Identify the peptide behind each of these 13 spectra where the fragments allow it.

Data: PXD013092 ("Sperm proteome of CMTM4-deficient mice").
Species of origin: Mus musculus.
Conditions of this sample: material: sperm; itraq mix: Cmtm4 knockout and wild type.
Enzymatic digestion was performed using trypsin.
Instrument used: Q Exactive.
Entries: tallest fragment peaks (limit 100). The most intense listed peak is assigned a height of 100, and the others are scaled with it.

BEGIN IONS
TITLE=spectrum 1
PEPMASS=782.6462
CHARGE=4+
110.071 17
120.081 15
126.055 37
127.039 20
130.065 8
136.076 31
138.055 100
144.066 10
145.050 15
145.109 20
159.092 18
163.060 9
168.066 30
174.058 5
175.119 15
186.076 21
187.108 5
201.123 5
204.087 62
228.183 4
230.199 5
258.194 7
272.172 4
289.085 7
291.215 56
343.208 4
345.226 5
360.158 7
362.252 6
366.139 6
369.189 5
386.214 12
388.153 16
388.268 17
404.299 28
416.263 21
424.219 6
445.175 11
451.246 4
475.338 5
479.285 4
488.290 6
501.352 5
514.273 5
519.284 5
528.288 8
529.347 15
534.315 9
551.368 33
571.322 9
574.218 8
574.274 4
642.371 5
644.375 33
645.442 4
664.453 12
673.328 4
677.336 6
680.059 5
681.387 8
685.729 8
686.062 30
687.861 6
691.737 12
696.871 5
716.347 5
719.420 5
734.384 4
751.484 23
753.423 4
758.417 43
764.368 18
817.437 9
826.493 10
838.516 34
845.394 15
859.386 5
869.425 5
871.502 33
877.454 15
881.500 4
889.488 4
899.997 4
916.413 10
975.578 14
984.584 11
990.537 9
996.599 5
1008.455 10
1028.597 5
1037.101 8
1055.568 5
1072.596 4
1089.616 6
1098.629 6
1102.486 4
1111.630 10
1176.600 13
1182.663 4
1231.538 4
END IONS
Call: no peptide assigned

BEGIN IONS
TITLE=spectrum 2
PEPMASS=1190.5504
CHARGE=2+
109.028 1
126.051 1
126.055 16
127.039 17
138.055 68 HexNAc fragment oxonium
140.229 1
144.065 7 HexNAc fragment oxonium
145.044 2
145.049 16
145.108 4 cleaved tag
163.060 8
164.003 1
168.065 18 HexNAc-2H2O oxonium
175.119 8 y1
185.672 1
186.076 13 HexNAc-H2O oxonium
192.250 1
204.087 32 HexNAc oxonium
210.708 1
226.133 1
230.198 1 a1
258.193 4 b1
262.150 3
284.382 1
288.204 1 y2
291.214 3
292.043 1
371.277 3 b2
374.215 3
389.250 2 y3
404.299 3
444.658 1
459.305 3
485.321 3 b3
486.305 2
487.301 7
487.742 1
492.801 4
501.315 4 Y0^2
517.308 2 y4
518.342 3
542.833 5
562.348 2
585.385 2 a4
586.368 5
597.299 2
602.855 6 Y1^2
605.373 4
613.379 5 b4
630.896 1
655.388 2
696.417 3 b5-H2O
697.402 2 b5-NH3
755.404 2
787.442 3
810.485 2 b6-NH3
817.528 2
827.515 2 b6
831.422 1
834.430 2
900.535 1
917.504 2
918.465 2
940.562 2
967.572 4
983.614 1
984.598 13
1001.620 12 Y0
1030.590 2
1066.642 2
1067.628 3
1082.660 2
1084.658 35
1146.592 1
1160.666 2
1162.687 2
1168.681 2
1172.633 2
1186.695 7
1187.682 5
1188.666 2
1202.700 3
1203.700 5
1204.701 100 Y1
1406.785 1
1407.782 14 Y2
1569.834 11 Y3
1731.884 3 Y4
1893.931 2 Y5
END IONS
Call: [iTRAQ4plex]-LLN[Glycan:HexNAc2Hex6]QTLR (probable)

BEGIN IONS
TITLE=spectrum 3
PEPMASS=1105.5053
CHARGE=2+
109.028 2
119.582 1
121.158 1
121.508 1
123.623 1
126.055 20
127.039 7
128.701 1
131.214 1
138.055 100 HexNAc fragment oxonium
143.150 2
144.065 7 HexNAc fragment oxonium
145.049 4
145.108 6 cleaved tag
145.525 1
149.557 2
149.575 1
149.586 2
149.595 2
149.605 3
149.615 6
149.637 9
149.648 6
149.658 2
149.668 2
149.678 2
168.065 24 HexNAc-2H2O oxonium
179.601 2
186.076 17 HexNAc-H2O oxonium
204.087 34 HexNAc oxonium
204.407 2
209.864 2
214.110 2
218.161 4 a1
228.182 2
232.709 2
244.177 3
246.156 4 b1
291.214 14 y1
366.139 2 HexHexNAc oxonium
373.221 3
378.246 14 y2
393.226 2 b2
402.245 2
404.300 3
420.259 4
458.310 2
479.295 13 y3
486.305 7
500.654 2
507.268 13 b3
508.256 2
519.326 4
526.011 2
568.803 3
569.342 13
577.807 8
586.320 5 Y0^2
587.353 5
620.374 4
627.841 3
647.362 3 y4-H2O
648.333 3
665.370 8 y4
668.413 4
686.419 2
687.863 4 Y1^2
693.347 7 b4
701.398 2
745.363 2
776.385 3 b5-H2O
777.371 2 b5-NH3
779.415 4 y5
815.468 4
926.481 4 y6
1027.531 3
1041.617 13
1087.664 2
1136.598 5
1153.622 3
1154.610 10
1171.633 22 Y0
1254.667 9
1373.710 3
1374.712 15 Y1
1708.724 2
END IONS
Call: [iTRAQ4plex]-TFNWTSK[iTRAQ4plex], glycosylated (about 1038 Da of glycan, composition uncertain) (probable)

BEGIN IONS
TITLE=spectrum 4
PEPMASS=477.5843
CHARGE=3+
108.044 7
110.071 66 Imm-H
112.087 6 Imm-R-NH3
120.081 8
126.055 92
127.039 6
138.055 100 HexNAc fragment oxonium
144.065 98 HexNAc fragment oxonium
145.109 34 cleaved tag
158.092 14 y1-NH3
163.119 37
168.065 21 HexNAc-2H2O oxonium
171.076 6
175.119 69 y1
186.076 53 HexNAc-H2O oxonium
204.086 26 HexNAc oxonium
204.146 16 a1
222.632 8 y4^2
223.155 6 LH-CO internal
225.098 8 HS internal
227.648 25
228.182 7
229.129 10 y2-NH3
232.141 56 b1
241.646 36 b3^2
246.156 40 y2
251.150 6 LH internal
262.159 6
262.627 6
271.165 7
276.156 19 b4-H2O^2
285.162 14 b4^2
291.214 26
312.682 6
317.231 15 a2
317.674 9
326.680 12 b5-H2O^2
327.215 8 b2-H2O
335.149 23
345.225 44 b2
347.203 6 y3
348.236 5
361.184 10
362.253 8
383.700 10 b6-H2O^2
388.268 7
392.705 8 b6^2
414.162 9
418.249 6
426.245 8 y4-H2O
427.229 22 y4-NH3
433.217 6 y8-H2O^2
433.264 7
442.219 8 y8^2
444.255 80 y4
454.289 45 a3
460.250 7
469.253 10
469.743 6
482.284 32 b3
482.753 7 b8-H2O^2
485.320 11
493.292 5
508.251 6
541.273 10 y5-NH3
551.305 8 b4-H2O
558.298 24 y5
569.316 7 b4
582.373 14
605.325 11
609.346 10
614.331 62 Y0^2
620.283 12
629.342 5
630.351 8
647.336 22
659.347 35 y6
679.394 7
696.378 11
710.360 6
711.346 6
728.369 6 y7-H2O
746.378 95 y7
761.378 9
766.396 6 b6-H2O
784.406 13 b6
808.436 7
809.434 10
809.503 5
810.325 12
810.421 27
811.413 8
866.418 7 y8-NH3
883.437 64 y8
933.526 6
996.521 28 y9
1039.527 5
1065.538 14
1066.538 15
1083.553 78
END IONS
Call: [iTRAQ4plex]-SLHSTNPTAR plus O-linked sugar of composition HexNAc1 (+203.079 Da), site not determined (probable)

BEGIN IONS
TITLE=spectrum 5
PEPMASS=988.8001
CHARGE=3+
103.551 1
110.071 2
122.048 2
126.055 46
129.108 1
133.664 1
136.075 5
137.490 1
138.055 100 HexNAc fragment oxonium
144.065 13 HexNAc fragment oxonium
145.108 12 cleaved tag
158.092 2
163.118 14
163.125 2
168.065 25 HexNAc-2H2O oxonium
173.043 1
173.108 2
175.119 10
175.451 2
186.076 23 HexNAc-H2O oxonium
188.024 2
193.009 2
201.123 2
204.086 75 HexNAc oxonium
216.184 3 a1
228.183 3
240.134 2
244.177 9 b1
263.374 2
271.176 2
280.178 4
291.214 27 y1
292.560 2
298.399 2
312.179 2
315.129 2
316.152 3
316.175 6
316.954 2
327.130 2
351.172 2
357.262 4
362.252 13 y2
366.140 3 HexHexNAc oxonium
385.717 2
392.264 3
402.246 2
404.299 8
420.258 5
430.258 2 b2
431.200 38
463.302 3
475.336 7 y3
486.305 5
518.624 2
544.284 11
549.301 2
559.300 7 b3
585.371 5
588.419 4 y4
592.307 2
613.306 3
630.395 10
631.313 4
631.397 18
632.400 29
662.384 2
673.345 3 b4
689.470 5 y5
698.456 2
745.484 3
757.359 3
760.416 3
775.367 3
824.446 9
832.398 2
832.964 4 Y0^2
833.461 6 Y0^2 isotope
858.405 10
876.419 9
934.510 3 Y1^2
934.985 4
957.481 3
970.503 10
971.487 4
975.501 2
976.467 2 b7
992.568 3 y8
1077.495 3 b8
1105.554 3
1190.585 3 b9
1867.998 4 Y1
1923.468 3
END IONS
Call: [iTRAQ4plex]-VWEN[Glycan:HexNAc4Hex3]SSETLIAK[iTRAQ4plex] as its M+1 isotope (probable)

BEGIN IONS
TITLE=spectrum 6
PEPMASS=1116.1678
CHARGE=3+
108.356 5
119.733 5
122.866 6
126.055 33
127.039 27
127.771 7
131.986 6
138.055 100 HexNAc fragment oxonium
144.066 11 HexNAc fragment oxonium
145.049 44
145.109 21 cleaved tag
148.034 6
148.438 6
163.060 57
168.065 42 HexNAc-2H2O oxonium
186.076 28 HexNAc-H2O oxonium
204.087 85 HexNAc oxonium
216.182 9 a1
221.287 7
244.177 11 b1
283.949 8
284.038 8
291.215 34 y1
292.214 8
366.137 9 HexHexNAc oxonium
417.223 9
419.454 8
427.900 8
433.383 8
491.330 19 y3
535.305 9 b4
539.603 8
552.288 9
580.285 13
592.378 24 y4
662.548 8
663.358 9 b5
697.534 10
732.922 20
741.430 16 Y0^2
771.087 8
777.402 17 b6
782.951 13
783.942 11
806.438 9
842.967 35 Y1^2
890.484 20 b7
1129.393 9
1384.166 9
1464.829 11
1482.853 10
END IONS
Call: [iTRAQ4plex]-VFGSQN[Glycan:HexNAc2Hex9]LTTVK[iTRAQ4plex] (probable)

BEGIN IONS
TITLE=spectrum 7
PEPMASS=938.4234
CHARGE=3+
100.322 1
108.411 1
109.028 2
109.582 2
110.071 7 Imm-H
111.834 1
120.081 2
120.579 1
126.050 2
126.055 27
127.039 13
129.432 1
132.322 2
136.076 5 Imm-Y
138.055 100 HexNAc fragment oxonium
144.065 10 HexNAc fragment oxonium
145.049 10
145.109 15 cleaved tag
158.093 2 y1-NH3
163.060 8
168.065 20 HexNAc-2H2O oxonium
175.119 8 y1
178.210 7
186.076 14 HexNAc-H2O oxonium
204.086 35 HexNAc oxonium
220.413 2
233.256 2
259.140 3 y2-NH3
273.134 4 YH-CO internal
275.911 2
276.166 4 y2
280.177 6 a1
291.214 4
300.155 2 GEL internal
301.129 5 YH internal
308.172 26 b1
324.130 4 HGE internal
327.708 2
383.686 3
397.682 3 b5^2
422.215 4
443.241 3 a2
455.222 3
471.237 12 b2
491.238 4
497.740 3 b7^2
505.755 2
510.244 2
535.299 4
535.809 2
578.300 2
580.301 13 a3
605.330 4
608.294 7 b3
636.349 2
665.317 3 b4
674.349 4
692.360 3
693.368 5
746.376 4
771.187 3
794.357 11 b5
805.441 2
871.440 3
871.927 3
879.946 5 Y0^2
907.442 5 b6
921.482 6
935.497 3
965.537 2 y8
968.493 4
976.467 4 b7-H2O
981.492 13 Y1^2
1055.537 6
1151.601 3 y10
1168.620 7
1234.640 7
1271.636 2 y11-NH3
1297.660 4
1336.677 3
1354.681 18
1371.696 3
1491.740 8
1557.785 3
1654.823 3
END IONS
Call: [iTRAQ4plex]-YYHGELSYLN[Glycan:HexNAc2Hex4]VTR (probable)

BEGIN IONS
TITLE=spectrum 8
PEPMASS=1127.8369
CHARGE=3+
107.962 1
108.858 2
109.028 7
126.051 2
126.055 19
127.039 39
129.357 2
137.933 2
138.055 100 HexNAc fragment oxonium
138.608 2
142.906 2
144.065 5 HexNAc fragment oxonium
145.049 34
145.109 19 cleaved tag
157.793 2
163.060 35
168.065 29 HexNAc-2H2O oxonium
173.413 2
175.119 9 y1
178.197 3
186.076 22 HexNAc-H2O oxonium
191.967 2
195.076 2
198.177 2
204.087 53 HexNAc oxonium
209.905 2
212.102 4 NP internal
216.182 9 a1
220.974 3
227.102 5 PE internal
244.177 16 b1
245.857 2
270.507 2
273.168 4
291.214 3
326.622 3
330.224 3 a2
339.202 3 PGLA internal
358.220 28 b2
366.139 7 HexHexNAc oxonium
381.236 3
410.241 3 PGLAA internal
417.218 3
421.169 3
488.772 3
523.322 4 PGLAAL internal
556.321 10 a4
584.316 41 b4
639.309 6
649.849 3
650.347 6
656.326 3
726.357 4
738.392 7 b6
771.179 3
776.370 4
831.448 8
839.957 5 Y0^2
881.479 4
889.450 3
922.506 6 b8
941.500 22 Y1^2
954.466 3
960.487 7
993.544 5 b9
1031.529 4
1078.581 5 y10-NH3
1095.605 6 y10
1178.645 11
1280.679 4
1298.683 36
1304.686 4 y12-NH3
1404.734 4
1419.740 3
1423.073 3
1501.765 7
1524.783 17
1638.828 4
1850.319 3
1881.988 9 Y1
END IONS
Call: [iTRAQ4plex]-VNPEPGLAALHFN[Glycan:HexNAc2Hex8]R (probable)

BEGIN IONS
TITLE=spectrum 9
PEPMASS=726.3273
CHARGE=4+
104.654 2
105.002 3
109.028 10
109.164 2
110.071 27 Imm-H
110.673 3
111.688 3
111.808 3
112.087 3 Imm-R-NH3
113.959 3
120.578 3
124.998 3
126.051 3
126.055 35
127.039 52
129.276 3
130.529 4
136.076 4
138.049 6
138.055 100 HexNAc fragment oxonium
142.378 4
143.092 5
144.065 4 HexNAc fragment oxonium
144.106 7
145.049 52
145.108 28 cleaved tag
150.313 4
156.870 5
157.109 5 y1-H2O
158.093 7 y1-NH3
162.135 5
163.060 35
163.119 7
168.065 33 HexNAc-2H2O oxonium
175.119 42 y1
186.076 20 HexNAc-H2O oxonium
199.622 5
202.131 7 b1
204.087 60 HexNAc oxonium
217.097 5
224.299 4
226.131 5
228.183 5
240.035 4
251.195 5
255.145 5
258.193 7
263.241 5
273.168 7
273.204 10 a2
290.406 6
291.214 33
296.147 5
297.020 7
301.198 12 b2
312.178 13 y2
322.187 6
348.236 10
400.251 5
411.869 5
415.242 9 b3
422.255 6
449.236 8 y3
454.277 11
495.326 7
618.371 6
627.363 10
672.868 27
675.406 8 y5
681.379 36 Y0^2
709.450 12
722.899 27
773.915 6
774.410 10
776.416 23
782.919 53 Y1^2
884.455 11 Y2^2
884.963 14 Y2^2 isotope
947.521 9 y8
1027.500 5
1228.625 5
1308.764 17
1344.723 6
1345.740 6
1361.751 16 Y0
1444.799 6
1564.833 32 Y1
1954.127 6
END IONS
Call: [iTRAQ4plex]-GVN[Glycan:HexNAc2Hex7]GSQLLHHR (probable)

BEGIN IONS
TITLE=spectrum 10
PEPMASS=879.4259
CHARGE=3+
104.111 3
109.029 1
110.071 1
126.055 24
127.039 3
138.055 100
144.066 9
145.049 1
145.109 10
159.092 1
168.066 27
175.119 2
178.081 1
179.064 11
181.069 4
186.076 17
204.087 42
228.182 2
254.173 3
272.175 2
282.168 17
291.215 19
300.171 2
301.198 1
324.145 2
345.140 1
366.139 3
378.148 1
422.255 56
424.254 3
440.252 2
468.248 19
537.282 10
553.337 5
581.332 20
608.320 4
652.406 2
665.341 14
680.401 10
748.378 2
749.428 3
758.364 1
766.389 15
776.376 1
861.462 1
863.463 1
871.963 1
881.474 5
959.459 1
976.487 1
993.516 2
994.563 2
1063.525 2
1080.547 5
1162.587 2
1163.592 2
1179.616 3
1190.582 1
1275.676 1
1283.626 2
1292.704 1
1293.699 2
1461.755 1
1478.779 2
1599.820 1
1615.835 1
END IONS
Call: not identified

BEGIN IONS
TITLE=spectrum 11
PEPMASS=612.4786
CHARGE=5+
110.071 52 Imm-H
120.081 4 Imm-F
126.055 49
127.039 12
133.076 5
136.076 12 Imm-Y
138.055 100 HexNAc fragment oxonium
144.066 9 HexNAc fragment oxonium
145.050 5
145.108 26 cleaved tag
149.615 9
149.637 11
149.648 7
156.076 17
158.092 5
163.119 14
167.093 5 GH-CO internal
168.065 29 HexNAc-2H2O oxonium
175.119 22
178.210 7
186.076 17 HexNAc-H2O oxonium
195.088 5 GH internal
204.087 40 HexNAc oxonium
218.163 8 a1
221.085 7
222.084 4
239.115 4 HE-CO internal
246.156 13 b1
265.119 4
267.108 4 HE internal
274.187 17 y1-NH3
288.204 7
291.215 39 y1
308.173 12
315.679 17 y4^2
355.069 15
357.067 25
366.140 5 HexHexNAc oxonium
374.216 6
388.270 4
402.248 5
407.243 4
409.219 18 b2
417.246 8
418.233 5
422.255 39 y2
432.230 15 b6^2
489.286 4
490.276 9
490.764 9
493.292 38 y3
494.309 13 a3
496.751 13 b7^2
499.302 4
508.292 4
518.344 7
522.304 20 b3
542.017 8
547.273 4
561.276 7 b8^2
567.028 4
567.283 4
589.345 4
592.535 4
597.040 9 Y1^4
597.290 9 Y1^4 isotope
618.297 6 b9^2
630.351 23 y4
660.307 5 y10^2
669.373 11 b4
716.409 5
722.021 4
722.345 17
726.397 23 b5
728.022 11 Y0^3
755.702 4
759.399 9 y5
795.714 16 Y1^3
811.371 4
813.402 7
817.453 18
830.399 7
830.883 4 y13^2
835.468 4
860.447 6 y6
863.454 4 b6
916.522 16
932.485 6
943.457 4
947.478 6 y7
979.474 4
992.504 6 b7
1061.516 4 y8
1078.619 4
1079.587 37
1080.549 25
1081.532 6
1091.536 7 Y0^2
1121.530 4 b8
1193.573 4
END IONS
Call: [iTRAQ4plex]-TYLFGHEENSTEHAMK[iTRAQ4plex] with an N-glycan of about 876 Da, composition not settled (probable)

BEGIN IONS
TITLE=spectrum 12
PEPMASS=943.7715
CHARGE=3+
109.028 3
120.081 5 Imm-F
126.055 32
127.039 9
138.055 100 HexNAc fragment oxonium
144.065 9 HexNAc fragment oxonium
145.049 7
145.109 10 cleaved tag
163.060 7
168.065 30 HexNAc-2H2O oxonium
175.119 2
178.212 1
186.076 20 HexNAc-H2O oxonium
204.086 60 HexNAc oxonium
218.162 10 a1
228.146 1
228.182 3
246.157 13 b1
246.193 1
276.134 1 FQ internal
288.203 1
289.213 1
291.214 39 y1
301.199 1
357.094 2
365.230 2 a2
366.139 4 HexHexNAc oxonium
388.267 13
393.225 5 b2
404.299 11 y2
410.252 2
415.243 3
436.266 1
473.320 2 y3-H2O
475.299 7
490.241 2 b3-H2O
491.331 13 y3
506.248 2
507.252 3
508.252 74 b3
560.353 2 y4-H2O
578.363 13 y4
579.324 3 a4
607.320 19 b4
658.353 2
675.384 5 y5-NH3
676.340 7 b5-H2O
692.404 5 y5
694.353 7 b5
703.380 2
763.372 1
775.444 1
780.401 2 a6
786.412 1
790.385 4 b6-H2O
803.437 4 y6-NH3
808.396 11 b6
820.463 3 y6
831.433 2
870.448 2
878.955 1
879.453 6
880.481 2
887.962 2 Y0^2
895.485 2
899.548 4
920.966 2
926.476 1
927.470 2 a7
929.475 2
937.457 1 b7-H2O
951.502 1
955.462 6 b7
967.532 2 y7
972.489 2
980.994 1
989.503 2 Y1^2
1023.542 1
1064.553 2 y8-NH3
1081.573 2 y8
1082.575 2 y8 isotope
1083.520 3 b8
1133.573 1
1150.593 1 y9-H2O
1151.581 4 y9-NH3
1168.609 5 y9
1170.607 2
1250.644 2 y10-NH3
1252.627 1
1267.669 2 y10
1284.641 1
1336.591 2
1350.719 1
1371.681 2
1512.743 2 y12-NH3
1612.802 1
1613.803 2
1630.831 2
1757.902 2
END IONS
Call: [iTRAQ4plex]-TFDVSNFQN[Glycan:HexNAc2Hex4]SSIK[iTRAQ4plex] (probable)

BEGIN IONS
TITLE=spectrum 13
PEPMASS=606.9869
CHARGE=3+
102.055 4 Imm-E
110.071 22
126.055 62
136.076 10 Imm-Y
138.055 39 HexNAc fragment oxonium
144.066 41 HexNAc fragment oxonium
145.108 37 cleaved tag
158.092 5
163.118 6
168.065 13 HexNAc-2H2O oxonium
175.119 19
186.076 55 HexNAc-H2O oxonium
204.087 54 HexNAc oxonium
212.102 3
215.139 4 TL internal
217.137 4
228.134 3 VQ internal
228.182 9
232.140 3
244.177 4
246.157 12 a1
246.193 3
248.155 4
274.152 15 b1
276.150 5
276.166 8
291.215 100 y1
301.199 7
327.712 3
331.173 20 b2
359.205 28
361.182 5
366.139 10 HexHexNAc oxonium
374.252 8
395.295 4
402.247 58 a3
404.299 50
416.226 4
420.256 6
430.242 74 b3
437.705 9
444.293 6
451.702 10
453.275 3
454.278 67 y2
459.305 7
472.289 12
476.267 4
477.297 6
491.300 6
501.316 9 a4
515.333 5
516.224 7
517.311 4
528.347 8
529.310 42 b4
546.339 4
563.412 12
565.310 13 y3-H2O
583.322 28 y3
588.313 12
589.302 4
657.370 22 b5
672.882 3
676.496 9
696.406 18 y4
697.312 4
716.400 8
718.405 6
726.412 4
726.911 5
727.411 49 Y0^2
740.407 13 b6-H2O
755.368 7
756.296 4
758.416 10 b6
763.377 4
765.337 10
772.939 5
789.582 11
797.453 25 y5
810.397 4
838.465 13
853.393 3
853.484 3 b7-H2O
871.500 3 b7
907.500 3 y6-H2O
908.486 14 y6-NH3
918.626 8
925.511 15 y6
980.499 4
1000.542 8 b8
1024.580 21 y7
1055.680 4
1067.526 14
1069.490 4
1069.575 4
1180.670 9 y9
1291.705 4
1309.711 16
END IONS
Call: [iTRAQ4plex]-EGVVQT[Glycan:O-HexNAc1Hex1]LEYK[iTRAQ4plex] (probable)